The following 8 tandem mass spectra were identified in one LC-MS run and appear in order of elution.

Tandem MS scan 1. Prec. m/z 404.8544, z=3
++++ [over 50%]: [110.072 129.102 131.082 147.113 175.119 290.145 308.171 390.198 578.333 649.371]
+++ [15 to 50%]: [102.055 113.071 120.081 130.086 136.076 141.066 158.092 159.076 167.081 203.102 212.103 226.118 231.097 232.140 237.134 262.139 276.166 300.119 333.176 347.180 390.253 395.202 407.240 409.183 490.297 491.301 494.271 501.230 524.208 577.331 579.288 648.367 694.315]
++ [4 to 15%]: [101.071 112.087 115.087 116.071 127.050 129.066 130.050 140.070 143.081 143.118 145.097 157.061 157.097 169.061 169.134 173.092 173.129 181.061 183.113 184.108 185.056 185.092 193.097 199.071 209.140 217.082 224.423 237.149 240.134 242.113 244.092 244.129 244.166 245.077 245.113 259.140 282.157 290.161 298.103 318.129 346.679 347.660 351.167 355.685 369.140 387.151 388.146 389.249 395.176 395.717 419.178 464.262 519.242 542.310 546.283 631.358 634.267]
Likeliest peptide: AVHVGDDEGADK
Assignment confidence: very high, 99%
Other contenders: nothing close
Explained intensity: 35%; Bonds covered: 9 of 11; Stretches of unproven order: A1-H3
Ions assigned: 147.113 [y1] | 262.139 [y2] | 333.176 [y3] | 390.198 [y4] | 519.242 [y5] | 634.267 [y6] | 308.171 [b3] | 407.240 [b4] | 464.262 [b5] | 579.288 [b6] | 290.145 [b6 2+] | 694.315 [b7] | 347.660 [b7 2+] | 129.102 [y1-H2O] | 130.086 [y1-NH3] | 244.129 [y2-H2O] | 245.113 [y2-NH3] | 501.230 [y5-H2O] | 290.161 [b3-H2O] | 143.118 [a2] | 244.092 [internal-GAD] | 387.151 [internal-VGDD] | 409.183 [internal-HVGD] | 102.055 [imm. E] | 110.072 [imm. H]

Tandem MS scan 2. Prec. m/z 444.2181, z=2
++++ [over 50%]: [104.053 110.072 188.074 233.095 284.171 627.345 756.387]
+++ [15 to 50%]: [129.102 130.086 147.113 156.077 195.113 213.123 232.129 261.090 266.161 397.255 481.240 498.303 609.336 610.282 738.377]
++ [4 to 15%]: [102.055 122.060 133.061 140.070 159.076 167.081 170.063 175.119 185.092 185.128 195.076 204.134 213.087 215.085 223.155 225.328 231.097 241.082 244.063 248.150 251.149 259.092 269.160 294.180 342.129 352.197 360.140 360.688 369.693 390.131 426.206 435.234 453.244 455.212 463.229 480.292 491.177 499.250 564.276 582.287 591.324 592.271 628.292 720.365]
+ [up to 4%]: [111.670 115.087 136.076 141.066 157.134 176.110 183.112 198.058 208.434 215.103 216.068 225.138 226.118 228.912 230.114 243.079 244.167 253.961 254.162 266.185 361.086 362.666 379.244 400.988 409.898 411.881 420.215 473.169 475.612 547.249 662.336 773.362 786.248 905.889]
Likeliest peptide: MEETLHK
Assignment confidence: very high, 99%
Other contenders: nothing close
Explained intensity: 66%; Bonds covered: 6 of 6; Stretches of unproven order: none
Ions assigned: 147.113 [y1] | 284.171 [y2] | 397.255 [y3] | 498.303 [y4] | 627.345 [y5] | 756.387 [y6] | 261.090 [b2] | 390.131 [b3] | 491.177 [b4] | 129.102 [y1-H2O] | 130.086 [y1-NH3] | 266.161 [y2-H2O] | 379.244 [y3-H2O] | 480.292 [y4-H2O] | 609.336 [y5-H2O] | 738.377 [y6-H2O] | 369.693 [y6-H2O 2+] | 243.079 [b2-H2O] | 473.169 [b4-H2O] | 233.095 [a2] | 213.087 [internal-ET-H2O] | 223.155 [internal-LH-CO] | 231.097 [internal-ET] | 241.082 [internal-EE-H2O] | 251.149 [internal-LH] | 259.092 [internal-EE] | 342.129 [internal-EET-H2O] | 352.197 [internal-TLH] | 360.140 [internal-EET] | 481.240 [internal-ETLH] | 102.055 [imm. E] | 104.053 [imm. M] | 110.072 [imm. H]

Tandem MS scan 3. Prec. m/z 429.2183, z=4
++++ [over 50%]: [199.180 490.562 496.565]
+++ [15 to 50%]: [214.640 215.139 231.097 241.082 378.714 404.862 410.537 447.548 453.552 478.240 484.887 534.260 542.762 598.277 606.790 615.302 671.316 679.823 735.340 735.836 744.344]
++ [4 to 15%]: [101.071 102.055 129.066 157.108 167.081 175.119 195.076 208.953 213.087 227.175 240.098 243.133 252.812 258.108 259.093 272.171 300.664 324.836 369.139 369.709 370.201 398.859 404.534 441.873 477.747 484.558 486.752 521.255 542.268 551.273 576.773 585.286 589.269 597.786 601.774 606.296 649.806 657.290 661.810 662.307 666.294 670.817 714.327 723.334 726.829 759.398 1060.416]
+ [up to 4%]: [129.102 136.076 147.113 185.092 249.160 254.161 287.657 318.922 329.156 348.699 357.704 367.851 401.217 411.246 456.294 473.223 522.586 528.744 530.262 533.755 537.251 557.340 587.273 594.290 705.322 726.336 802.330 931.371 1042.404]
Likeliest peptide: LIEEQETDRGDRPR
Assignment confidence: very high, 99%
Other contenders: nothing close
Explained intensity: 63%; Bonds covered: 11 of 13; Stretches of unproven order: T7-D8, G10-D11
Ions assigned: 175.119 [y1] | 272.171 [y2] | 214.640 [y3 2+] | 300.664 [y5 2+] | 378.714 [y6 2+] | 252.812 [y6 3+] | 486.752 [y8 2+] | 324.836 [y8 3+] | 551.273 [y9 2+] | 367.851 [y9 3+] | 615.302 [y10 2+] | 410.537 [y10 3+] | 679.823 [y11 2+] | 453.552 [y11 3+] | 744.344 [y12 2+] | 496.565 [y12 3+] | 534.260 [y13 3+] | 227.175 [b2] | 157.108 [y1-H2O] | 254.161 [y2-H2O] | 411.246 [y3-NH3] | 369.709 [y6-H2O 2+] | 370.201 [y6-NH3 2+] | 477.747 [y8-H2O 2+] | 478.240 [y8-NH3 2+] | 542.268 [y9-H2O 2+] | 542.762 [y9-NH3 2+] | 606.296 [y10-H2O 2+] | 606.790 [y10-NH3 2+] | 670.817 [y11-H2O 2+] | 671.316 [y11-NH3 2+] | 735.340 [y12-H2O 2+] | 735.836 [y12-NH3 2+] | 199.180 [a2] | 213.087 [internal-ET-H2O] | 215.139 [internal-IE-CO] | 231.097 [internal-ET] | 240.098 [internal-EQ-H2O] | 241.082 [internal-EE-H2O] | 243.133 [internal-IE] | 258.108 [internal-EQ] | 259.093 [internal-EE] | 329.156 [internal-DRG] | 101.071 [imm. Q] | 102.055 [imm. E]

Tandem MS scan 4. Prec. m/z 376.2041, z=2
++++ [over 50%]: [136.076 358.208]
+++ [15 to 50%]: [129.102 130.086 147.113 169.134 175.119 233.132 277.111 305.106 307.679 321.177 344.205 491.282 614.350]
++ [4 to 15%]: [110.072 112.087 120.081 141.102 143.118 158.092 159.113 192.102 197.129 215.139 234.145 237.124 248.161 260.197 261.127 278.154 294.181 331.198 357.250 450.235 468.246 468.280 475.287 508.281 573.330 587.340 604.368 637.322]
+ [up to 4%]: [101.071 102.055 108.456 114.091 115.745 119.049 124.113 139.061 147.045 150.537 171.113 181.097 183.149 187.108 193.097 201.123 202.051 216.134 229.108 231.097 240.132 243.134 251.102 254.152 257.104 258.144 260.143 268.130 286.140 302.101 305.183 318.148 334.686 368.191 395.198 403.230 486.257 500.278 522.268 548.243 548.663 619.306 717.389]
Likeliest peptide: M[Oxidation]IGLSSK
Assignment confidence: very high, 99%
Other contenders: nothing close
Explained intensity: 30%; Bonds covered: 6 of 6; Stretches of unproven order: none
Ions assigned: 147.113 [y1] | 234.145 [y2] | 321.177 [y3] | 491.282 [y5] | 604.368 [y6] | 261.127 [b2] | 318.148 [b3] | 129.102 [y1-H2O] | 130.086 [y1-NH3] | 216.134 [y2-H2O] | 587.340 [y6-NH3] | 197.129 [b2-CH4SO] | 254.152 [b3-CH4SO] | 233.132 [a2] | 344.205 [prec-CH4SO 2+] | 258.144 [internal-GLS]

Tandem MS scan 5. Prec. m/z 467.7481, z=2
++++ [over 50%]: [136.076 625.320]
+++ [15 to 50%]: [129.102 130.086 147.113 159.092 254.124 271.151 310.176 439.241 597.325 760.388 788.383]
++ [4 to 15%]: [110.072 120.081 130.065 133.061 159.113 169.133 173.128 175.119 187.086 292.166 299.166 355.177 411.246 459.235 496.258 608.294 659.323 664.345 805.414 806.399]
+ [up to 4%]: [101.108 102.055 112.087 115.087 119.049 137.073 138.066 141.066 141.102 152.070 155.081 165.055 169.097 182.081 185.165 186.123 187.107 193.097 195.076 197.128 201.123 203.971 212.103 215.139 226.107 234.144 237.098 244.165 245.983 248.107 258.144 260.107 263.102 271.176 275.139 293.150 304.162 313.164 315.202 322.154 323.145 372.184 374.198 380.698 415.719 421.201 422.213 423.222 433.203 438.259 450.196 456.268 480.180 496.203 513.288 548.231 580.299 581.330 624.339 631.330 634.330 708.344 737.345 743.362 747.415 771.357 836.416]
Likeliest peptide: NRPAWYK
Assignment confidence: high, 85%
Other contenders: nothing close
Explained intensity: 73%; Bonds covered: 4 of 6; Stretches of unproven order: N1-R2, P3-A4
Ions assigned: 147.113 [y1] | 310.176 [y2] | 496.258 [y3] | 664.345 [y5] | 271.151 [b2] | 439.241 [b4] | 625.320 [b5] | 313.164 [b5 2+] | 788.383 [b6] | 129.102 [y1-H2O] | 130.086 [y1-NH3] | 292.166 [y2-H2O] | 293.150 [y2-NH3] | 254.124 [b2-NH3] | 422.213 [b4-NH3] | 608.294 [b5-NH3] | 304.162 [b5-H2O 2+] | 771.357 [b6-NH3] | 411.246 [a4] | 597.325 [a5] | 760.388 [a6] | 459.235 [prec-NH3 2+] | 141.102 [internal-PA-CO] | 169.097 [internal-PA] | 355.177 [internal-PAW] | 101.108 [imm. K] | 112.087 [imm. R-NH3] | 136.076 [imm. Y] | 159.092 [imm. W]

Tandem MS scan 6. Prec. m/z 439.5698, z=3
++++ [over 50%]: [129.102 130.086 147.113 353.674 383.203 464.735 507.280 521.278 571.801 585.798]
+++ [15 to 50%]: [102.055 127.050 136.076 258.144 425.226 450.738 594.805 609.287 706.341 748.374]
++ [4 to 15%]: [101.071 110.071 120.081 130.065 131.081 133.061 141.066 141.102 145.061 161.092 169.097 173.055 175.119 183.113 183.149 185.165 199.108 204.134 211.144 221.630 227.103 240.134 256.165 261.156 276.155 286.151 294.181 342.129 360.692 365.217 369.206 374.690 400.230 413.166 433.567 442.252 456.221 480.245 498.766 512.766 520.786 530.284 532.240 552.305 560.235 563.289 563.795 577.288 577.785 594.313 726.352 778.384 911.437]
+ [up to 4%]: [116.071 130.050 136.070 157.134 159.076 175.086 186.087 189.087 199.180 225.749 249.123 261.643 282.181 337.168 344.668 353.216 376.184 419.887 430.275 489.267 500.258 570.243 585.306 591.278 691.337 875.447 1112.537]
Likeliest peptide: RERPPEYLEK
Assignment confidence: very high, 99%
Other contenders: nothing close
Explained intensity: 55%; Bonds covered: 6 of 9; Stretches of unproven order: R1-E2, P4-E6
Ions assigned: 147.113 [y1] | 276.155 [y2] | 552.305 [y4] | 875.447 [y7] | 286.151 [b2] | 442.252 [b3] | 221.630 [b3 2+] | 383.203 [b6 2+] | 464.735 [b7 2+] | 521.278 [b8 2+] | 585.798 [b9 2+] | 129.102 [y1-H2O] | 130.086 [y1-NH3] | 258.144 [y2-H2O] | 571.801 [y9-H2O 2+] | 425.226 [b3-NH3] | 261.643 [b4-NH3 2+] | 748.374 [b6-NH3] | 374.690 [b6-NH3 2+] | 911.437 [b7-NH3] | 456.221 [b7-NH3 2+] | 512.766 [b8-NH3 2+] | 577.288 [b9-NH3 2+] | 433.567 [prec-H2O 3+] | 199.108 [internal-PE-CO] | 227.103 [internal-PE] | 102.055 [imm. E] | 136.076 [imm. Y] | 577.785 [b9-NH3 2+ 13C]

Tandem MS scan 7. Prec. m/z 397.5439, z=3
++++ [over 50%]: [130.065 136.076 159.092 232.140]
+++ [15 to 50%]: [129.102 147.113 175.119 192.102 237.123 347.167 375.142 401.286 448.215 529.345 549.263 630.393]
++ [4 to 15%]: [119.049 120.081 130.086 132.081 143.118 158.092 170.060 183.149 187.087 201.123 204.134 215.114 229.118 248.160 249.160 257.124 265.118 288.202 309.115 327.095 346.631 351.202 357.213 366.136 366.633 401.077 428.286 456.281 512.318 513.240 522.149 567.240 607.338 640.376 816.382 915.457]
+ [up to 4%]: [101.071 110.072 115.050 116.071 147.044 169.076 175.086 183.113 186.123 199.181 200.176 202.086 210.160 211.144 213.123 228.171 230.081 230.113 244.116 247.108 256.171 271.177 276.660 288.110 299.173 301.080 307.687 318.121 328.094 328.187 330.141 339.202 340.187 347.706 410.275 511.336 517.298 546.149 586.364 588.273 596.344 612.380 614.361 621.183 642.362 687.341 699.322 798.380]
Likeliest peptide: KVEVWTTDGR
Assignment confidence: very high, 99%
Other contenders: nothing close
Explained intensity: 26%; Bonds covered: 8 of 9; Stretches of unproven order: K1-V2
Ions assigned: 175.119 [y1] | 232.140 [y2] | 347.167 [y3] | 448.215 [y4] | 549.263 [y5] | 228.171 [b2] | 357.213 [b3] | 456.281 [b4] | 642.362 [b5] | 158.092 [y1-NH3] | 215.114 [y2-NH3] | 330.141 [y3-NH3] | 210.160 [b2-H2O] | 211.144 [b2-NH3] | 339.202 [b3-H2O] | 340.187 [b3-NH3] | 200.176 [a2] | 428.286 [a4] | 614.361 [a5] | 328.187 [internal-VEV] | 159.092 [imm. W]

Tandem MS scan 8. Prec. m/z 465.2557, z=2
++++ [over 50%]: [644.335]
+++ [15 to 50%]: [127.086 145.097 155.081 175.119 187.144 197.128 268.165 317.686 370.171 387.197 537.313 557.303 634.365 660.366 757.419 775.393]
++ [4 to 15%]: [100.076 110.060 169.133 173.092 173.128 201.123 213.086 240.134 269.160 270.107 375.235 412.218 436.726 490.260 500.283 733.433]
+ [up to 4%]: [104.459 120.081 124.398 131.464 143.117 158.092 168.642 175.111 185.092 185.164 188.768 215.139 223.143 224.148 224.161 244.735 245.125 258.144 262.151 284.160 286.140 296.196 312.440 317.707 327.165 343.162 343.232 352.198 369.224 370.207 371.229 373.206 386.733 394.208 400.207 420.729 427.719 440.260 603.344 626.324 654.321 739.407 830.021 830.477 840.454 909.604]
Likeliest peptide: ATLSGLPDR
Assignment confidence: very high, 99%
Other contenders: nothing close
Explained intensity: 56%; Bonds covered: 6 of 8; Stretches of unproven order: A1-T2, P7-D8
Ions assigned: 175.119 [y1] | 387.197 [y3] | 500.283 [y4] | 557.303 [y5] | 644.335 [y6] | 757.419 [y7] | 173.092 [b2] | 373.206 [b4] | 158.092 [y1-NH3] | 370.171 [y3-NH3] | 626.324 [y6-H2O] | 739.407 [y7-H2O] | 370.207 [y7-H2O 2+] | 840.454 [y8-H2O] | 420.729 [y8-H2O 2+] | 155.081 [b2-H2O] | 268.165 [b3-H2O] | 412.218 [b5-H2O] | 145.097 [a2] | 173.128 [internal-LS-CO] | 185.092 [internal-PD-CO] | 187.144 [internal-TL-CO] | 201.123 [internal-LS] | 213.086 [internal-PD] | 215.139 [internal-TL] | 240.134 [internal-LSG-H2O] | 258.144 [internal-LSG] | 371.229 [internal-LSGL]
Likely co-fragmented peptide: VPVPPAPPR (2+), giving 197.128 [b2] | 296.196 [b3] | 369.224 [y3] | 440.260 [y4] | 537.313 [y5] | 634.365 [y6] | 733.433 [y7]

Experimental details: The study asks how loss of mitochondrial tRNA and ribosomal protein genes has reshaped the mitochondrial translation machinery, by comparing proteomes of purified mitochondria, purified chloroplasts and total leaf tissue across flowering plants with different mitochondrial gene content. Two biological replicates were taken per species and sample type. This subset holds the Arabidopsis thaliana purified chloroplast replicates. Sample conditions: organism: Arabidopsis thaliana; strain: Col-0; material: purified chloroplasts from rosette leaves; time: about 9 weeks after sowing; medium: potting mix, short day (10 h light); extract: PreOmics iST lysis, S-trap tryptic digest. Digestion of the proteins employed trypsin. Instrument: Q Exactive HF (fragmentation by HCD).